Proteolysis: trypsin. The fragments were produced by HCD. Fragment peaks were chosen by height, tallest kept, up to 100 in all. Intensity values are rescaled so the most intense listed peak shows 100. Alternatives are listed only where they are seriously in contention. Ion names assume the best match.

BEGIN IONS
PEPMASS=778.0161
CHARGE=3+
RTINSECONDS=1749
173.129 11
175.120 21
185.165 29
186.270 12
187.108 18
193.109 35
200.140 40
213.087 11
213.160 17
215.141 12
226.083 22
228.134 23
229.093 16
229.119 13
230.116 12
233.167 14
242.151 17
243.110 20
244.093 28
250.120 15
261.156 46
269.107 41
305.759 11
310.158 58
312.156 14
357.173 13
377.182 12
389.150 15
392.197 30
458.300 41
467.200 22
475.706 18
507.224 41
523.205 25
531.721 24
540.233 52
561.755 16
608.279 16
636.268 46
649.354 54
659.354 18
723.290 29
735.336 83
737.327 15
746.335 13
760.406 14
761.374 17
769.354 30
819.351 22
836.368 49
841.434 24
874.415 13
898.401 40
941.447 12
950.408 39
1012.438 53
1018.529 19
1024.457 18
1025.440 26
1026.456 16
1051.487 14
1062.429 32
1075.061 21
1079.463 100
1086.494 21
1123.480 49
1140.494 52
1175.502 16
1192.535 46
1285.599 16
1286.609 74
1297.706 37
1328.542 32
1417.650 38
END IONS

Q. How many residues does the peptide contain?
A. Peptide length = 19 residues.

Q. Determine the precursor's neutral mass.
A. By the relation M = (m/z − 1.00728) × 3, M is 2331.026 Da.

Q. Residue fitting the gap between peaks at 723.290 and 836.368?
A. That is a gap of 113.078, so it matches leucine or isoleucine (L/I) (residue mass 113.084).

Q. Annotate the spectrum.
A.
int NI-CO: 200.140
int NE-H2O: 226.083
int NI: 228.134
b2: 229.093
int VE: 229.119
int IQ: 242.151
int QN: 243.110
int NE: 244.093
y2: 261.156
int NYV: 377.182
y3: 392.197
b8-NH3++: 467.200
b8++: 475.706
y4: 507.224
b9-NH3++: 531.721
b9++: 540.233
y9-H2O++: 561.755
y5: 636.268
b6: 723.290
y6: 735.336
b7-NH3: 819.351
b7: 836.368
y7: 898.401
b8: 950.408
y8: 1012.438
b9-NH3: 1062.429
b9: 1079.463
y9-NH3: 1123.480
y9: 1140.494
b10-NH3: 1175.502
b10: 1192.535

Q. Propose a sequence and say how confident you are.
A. NNNEHNINEIQNYVEDMNK
Match probability: 0.99

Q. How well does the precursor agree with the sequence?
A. From the calculated m/z, 778.0135, an error of +3.4 ppm follows.

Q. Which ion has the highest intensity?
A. The annotation at m/z 1079.463 is b9, which stands for the first 9 residues (NNNEHNINE), charge 1+.